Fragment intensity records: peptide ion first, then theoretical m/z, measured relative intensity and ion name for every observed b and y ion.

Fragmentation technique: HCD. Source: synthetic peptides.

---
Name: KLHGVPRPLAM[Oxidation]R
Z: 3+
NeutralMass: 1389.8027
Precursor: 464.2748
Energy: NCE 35
data:
  - [175.119, 602, "y1"]
  - [242.186, 177, "b2"]
  - [302.168, 31, "y5^2+"]
  - [379.245, 168, "b3"]
  - [393.191, 30, "y3"]
  - [394.748, 57, "b7^2+"]
  - [428.745, 138, "y7^2+"]
  - [443.275, 594, "b8^2+"]
  - [478.279, 67, "y8^2+"]
  - [506.276, 27, "y4"]
  - [506.790, 944, "y9^2+"]
  - [575.319, 999, "y10^2+"]
  - [603.328, 125, "y5"]
  - [608.853, 17, "b11^2+"]
  - [631.861, 441, "y11^2+"]
  - [856.482, 15, "y7"]

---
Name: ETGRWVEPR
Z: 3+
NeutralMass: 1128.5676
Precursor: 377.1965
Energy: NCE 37
data:
  - [136.589, 22, "y2^2+"]
  - [175.119, 397, "y1"]
  - [231.098, 2, "b2"]
  - [272.172, 999, "y2"]
  - [401.214, 104, "y3"]
  - [421.735, 5, "y6^2+"]
  - [444.220, 13, "b4"]
  - [450.246, 53, "y7^2+"]
  - [500.283, 86, "y4"]
  - [500.770, 17, "y8^2+"]
  - [686.362, 37, "y5"]
  - [729.368, 17, "b6"]

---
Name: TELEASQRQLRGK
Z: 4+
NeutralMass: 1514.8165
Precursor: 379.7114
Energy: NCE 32
data:
  - [147.113, 27, "y1"]
  - [204.134, 31, "y2"]
  - [231.098, 135, "b2"]
  - [324.861, 10, "y8^3+"]
  - [348.540, 27, "y9^3+"]
  - [360.235, 18, "y3"]
  - [379.243, 48, "y6^2+"]
  - [443.272, 56, "y7^2+"]
  - [473.319, 25, "y4"]
  - [486.789, 260, "y8^2+"]
  - [522.307, 934, "y9^2+"]
  - [586.828, 999, "y10^2+"]
  - [601.378, 38, "y5"]
  - [643.370, 37, "y11^2+"]

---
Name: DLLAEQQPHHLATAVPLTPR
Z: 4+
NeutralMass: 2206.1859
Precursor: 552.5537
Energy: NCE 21
data:
  - [175.119, 6, "y1"]
  - [229.118, 139, "b2"]
  - [272.172, 20, "y2"]
  - [292.182, 999, "y5^2+"]
  - [341.716, 22, "y6^2+"]
  - [342.202, 59, "b3"]
  - [373.219, 108, "y3"]
  - [413.239, 19, "b4"]
  - [485.584, 7, "b13^3+"]
  - [486.303, 75, "y4"]
  - [509.263, 23, "b14^3+"]
  - [542.282, 23, "b5"]
  - [542.286, 23, "b15^3+"]
  - [555.978, 7, "y15^3+"]
  - [574.637, 6, "b16^3+"]
  - [583.356, 669, "y5"]
  - [598.992, 22, "y16^3+"]
  - [622.671, 108, "y17^3+"]
  - [641.831, 14, "b11^2+"]
  - [660.366, 158, "y18^3+"]
  - [670.341, 6, "b6"]
  - [677.349, 29, "b12^2+"]
  - [678.365, 11, "b19^3+"]
  - [682.425, 5, "y6"]
  - [705.404, 7, "y13^2+"]
  - [727.873, 61, "b13^2+"]
  - [753.462, 6, "y7"]
  - [763.392, 497, "b14^2+"]
  - [798.399, 11, "b7"]
  - [812.926, 350, "b15^2+"]
  - [854.509, 9, "y8"]

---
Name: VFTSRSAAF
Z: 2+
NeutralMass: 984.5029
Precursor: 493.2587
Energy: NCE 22
data:
  - [166.086, 233, "y1"]
  - [237.123, 96, "y2"]
  - [247.144, 356, "b2"]
  - [348.192, 40, "b3"]
  - [370.190, 26, "y7^2+"]
  - [375.201, 11, "b7^2+"]
  - [395.193, 8, "y4"]
  - [410.719, 64, "b8^2+"]
  - [435.224, 22, "b4"]
  - [443.725, 69, "y8^2+"]
  - [551.294, 20, "y5"]
  - [591.325, 18, "b5"]
  - [638.326, 116, "y6"]
  - [678.357, 13, "b6"]
  - [739.373, 999, "y7"]
  - [749.394, 114, "b7"]
  - [820.431, 294, "b8"]
  - [886.442, 150, "y8"]

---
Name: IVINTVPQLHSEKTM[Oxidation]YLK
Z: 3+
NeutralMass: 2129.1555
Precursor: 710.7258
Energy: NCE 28
data:
  - [147.113, 27, "y1"]
  - [213.160, 651, "b2"]
  - [260.197, 13, "y2"]
  - [326.244, 62, "b3"]
  - [423.260, 12, "y3"]
  - [541.334, 13, "b5"]
  - [671.343, 27, "y5"]
  - [697.361, 14, "y11^2+"]
  - [745.887, 999, "y12^2+"]
  - [795.421, 200, "y13^2+"]
  - [799.438, 14, "y6"]
  - [845.945, 324, "y14^2+"]
  - [902.967, 609, "y15^2+"]
  - [959.509, 814, "y16^2+"]
  - [1009.043, 38, "y17^2+"]
  - [1015.513, 44, "y8"]
  - [1152.572, 42, "y9"]
  - [1265.656, 15, "y10"]
  - [1490.767, 112, "y12"]

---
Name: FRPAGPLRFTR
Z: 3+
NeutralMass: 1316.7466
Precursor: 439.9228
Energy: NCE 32
data:
  - [175.119, 132, "y1"]
  - [265.148, 18, "b5^2+"]
  - [276.167, 37, "y2"]
  - [304.177, 125, "b2"]
  - [313.674, 49, "b6^2+"]
  - [370.216, 6, "b7^2+"]
  - [395.240, 15, "y6^2+"]
  - [401.230, 5, "b3"]
  - [423.235, 115, "y3"]
  - [423.751, 47, "y7^2+"]
  - [448.267, 53, "b8^2+"]
  - [459.269, 93, "y8^2+"]
  - [472.267, 20, "b4"]
  - [507.796, 999, "y9^2+"]
  - [521.801, 13, "b9^2+"]
  - [529.288, 302, "b5"]
  - [572.325, 26, "b10^2+"]
  - [739.425, 16, "b7"]
  - [846.494, 6, "y7"]

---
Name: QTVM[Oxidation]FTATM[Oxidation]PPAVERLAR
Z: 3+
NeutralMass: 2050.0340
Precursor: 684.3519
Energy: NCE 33
data:
  - [175.119, 435, "y1"]
  - [230.114, 281, "b2"]
  - [329.182, 51, "b3"]
  - [504.801, 777, "y9^2+"]
  - [515.341, 62, "y4"]
  - [578.319, 166, "y10^2+"]
  - [628.843, 289, "y11^2+"]
  - [664.361, 642, "y12^2+"]
  - [714.885, 754, "y13^2+"]
  - [788.419, 999, "y14^2+"]
  - [861.937, 314, "y15^2+"]
  - [911.471, 178, "y16^2+"]
  - [1008.595, 133, "y9"]

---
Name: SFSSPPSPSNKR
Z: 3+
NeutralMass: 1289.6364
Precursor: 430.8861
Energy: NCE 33
data:
  - [175.119, 79, "y1"]
  - [235.108, 142, "b2"]
  - [301.174, 102, "y5^2+"]
  - [303.214, 6, "y2"]
  - [322.140, 18, "b3"]
  - [344.690, 49, "y6^2+"]
  - [393.217, 249, "y7^2+"]
  - [417.257, 15, "y3"]
  - [441.743, 999, "y8^2+"]
  - [485.259, 37, "y9^2+"]
  - [504.289, 50, "y4"]
  - [506.225, 6, "b5"]
  - [528.775, 27, "y10^2+"]
  - [601.342, 298, "y5"]
  - [688.374, 150, "y6"]
  - [785.426, 579, "y7"]
  - [882.479, 75, "y8"]

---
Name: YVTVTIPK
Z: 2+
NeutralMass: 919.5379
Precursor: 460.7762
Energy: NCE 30
data:
  - [147.113, 239, "y1"]
  - [244.166, 633, "y2"]
  - [263.139, 305, "b2"]
  - [357.250, 38, "y3"]
  - [364.187, 35, "b3"]
  - [458.297, 103, "y4"]
  - [557.366, 96, "y5"]
  - [564.303, 32, "b5"]
  - [658.413, 999, "y6"]
  - [757.482, 114, "y7"]

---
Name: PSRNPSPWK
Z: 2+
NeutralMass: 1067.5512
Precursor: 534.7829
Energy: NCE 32
data:
  - [147.113, 849, "y1"]
  - [185.092, 67, "b2"]
  - [276.648, 74, "b5^2+"]
  - [320.164, 472, "b6^2+"]
  - [333.192, 245, "y2"]
  - [341.193, 159, "b3"]
  - [368.690, 466, "b7^2+"]
  - [430.245, 637, "y3"]
  - [455.236, 253, "b4"]
  - [461.730, 159, "b8^2+"]
  - [486.257, 84, "y8^2+"]
  - [552.289, 53, "b5"]
  - [614.330, 143, "y5"]
  - [639.321, 999, "b6"]
  - [728.373, 29, "y6"]
  - [736.374, 56, "b7"]
  - [884.474, 39, "y7"]
  - [922.453, 592, "b8"]
  - [971.506, 174, "y8"]

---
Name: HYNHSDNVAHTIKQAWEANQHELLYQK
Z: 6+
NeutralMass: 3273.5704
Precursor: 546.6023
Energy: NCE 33
data:
  - [147.113, 448, "y1"]
  - [275.171, 299, "y2"]
  - [276.619, 385, "b4^2+"]
  - [301.130, 253, "b2"]
  - [320.135, 206, "b5^2+"]
  - [377.649, 275, "b6^2+"]
  - [392.504, 164, "b10^3+"]
  - [415.172, 202, "b3"]
  - [434.670, 999, "b7^2+"]
  - [438.235, 497, "y3"]
  - [463.881, 35, "b12^3+"]
  - [484.204, 559, "b8^2+"]
  - [506.580, 61, "b13^3+"]
  - [519.723, 252, "b9^2+"]
  - [529.785, 30, "y8^2+"]
  - [543.939, 319, "y13^3+"]
  - [549.266, 127, "b14^3+"]
  - [551.319, 253, "y4"]
  - [552.231, 124, "b4"]
  - [572.945, 118, "b15^3+"]
  - [586.807, 142, "y9^2+"]
  - [588.253, 134, "b10^2+"]
  - [622.325, 408, "y10^2+"]
  - [629.323, 87, "y15^3+"]
  - [634.971, 58, "b16^3+"]
  - [638.776, 150, "b11^2+"]
  - [639.263, 120, "b5"]
  - [664.403, 284, "y5"]
  - [686.846, 373, "y11^2+"]
  - [695.318, 113, "b12^2+"]
  - [700.701, 35, "y17^3+"]
  - [746.387, 49, "y18^3+"]
  - [754.290, 37, "b6"]
  - [759.366, 65, "b13^2+"]
  - [779.886, 118, "y12^2+"]
  - [782.365, 53, "b20^3+"]
  - [793.445, 220, "y6"]
  - [815.405, 77, "y13^2+"]
  - [823.395, 57, "b14^2+"]
  - [868.333, 85, "b7"]
  - [871.066, 37, "b22^3+"]
  - [879.434, 52, "y14^2+"]
  - [879.445, 52, "y22^3+"]
  - [908.760, 37, "b23^3+"]
  - [930.504, 149, "y7"]
  - [967.402, 45, "b8"]
  - [1038.439, 96, "b9"]
  - [1243.643, 27, "y10"]

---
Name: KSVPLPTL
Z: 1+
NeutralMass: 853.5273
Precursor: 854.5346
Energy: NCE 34
data:
  - [132.102, 1, "y1"]
  - [216.134, 13, "b2"]
  - [233.150, 66, "y2"]
  - [315.203, 80, "b3"]
  - [330.202, 999, "y3"]
  - [412.255, 27, "b4"]
  - [443.286, 55, "y4"]
  - [525.340, 171, "b5"]
  - [540.339, 224, "y5"]
  - [622.392, 8, "b6"]
  - [639.408, 30, "y6"]
  - [723.440, 13, "b7"]
  - [726.440, 2, "y7"]